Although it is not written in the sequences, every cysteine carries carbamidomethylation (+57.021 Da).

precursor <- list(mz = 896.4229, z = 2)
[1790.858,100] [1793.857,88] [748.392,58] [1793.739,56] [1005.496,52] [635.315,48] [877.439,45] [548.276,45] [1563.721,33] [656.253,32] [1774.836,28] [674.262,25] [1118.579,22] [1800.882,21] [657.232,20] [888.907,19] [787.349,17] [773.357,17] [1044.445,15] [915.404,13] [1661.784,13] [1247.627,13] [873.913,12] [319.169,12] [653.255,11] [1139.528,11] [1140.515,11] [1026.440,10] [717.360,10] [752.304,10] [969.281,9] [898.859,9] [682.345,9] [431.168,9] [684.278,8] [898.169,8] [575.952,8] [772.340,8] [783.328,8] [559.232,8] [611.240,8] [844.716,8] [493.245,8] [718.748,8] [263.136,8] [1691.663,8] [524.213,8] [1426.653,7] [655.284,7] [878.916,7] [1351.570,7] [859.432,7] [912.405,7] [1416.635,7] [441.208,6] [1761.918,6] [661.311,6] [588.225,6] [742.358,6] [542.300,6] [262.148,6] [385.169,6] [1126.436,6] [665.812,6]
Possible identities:
1. EVSDNELQELSTQGSR (confidence 0.99)
Modifications: none | Molecular formula: C71H118N22O32 | Calculated mass: 1790.8282 Da | Intensity explained: 46% | Bonds covered: 10 of 15 | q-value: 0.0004 | Cleavage: one end was not made by the enzyme
Fragment ions: y2 262.15 | y3 319.17 | y5 548.28 | y6 635.32 | b6-18 656.25 | b6-17 657.23 | b6 674.26 | y7 748.39 | y14-18^2+ 773.36 | b7 787.35 | y8-18 859.43 | y8 877.44 | b8 915.40 | y9 1005.50 | b9-18 1026.44 | b9 1044.45 | y10 1118.58 | b10-18 1139.53 | b10-17 1140.52 | y11 1247.63 | y14 1563.72

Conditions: The sample analysed here came from Mus musculus. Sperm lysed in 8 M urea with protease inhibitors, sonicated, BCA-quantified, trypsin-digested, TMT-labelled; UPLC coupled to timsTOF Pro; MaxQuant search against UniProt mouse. Sample details: material: sperm from caudal epididymis; time: 8 weeks old; multiplexed genotypes: Tmem232 knockout and wild type. The protein sample was treated with trypsin for digestion. The instrument used was timsTOF Pro. Where isotope peaks gave a fragment's charge, it was converted to its singly charged m/z.